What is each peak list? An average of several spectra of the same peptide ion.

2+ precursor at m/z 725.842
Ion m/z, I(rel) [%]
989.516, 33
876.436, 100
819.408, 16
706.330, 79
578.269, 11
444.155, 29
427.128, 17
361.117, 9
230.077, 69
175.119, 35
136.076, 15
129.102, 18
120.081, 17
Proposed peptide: N[Deamidated]NMTIGIGAGQMSR, probability 0.65 or NN[Deamidated]MTIGIGAGQMSR, probability 0.35
The fragments leave the site open.
Species: Escherichia coli
Peak labels for the leading candidate: 175.119 y1, 230.077 b2, 361.117 b3, 444.155 b4-18, 578.269 y5, 706.330 y7, 819.408 y8, 876.436 y9, 989.516 y10

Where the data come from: Organism of origin: Escherichia coli. MS/MS fragmentation: HCD.